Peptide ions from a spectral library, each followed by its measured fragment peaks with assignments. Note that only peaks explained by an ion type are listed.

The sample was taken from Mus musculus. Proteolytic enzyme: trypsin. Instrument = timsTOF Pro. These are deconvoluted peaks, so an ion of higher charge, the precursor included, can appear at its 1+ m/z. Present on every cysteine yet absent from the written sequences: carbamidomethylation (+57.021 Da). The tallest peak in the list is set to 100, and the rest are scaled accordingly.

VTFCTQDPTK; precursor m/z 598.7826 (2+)
345.212 15 y(3)
460.243 9 y(4)
689.347 100 y(6)
832.363 12 y(7)-17
849.378 71 y(7)
852.347 12 b(7)
996.447 62 y(8)
1097.499 15 y(9)
Match confidence: near certain, 99%

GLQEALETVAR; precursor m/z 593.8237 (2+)
246.158 11 y(2)
299.171 10 b(3)
428.258 17 y(4)-18
446.273 37 y(4)
499.246 12 b(5)
575.316 50 y(5)
688.392 61 y(6)
741.439 13 y(7)-18
759.438 100 y(7)
842.435 9 b(8)
888.471 36 y(8)
998.538 33 y(9)-18
Match confidence: near certain, 99%

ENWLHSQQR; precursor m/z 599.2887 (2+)
244.092 11 b(2)
344.152 5 int(SQQ)
412.156 18 b(3)-18
430.170 7 b(3)
431.238 13 y(3)
477.741 8 y(7)(2+)
518.264 41 y(4)
526.253 8 y(8)-17(2+)
534.772 13 y(8)(2+)
655.320 100 y(5)
749.330 4 b(6)-18
768.409 29 y(6)
937.469 10 y(7)-17
954.486 4 y(7)
Match confidence: near certain, 99%